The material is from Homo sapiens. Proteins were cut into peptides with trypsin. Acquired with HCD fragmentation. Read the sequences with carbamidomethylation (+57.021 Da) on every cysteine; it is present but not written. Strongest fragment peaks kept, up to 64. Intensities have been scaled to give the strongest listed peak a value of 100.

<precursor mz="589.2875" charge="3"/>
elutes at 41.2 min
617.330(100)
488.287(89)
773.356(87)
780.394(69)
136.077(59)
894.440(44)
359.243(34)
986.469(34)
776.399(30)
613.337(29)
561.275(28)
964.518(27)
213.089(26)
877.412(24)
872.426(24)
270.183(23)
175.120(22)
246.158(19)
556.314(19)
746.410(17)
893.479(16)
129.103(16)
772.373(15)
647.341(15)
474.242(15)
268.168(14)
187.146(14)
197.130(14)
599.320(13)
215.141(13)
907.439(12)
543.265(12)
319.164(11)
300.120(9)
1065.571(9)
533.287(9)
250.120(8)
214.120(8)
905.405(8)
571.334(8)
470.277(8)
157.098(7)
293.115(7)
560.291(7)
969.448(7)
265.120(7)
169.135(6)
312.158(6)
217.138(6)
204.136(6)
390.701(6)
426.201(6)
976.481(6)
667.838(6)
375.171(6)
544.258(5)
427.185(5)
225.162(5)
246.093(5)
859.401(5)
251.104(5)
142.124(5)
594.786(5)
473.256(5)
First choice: KMN(deam)VSPDVNYEELAR
Posterior probability: 99%
Elemental formula: C75H120N20O27S | Intensity explained: 66% | Backbone bonds with an ion: 11 of 14 | Precursor neutral mass: 1764.841 Da | Stretches of unproven order: K1-N3, P6-D7
Peaks accounted for: 175.120 = y1; 246.158 = y2; 359.243 = y3; 488.287 = y4; 617.330 = y5; 780.394 = y6; 390.701 = y6²⁺; 894.440 = y7; 375.171 = b3; 474.242 = b4; 561.275 = b5; 773.356 = b7; 872.426 = b8; 986.469 = b9; 470.277 = y4-H2O; 599.320 = y5-H2O; 877.412 = y7-NH3; 976.481 = y8-NH3; 594.786 = y10-NH3²⁺; 543.265 = b5-H2O; 969.448 = b9-NH3; 213.089 = internal-PD; 214.120 = internal-VN; 265.120 = internal-YE-CO; 293.115 = internal-YE; 300.120 = internal-SPD; 312.158 = internal-PDV; 426.201 = internal-PDVN; 136.077 = imm. Y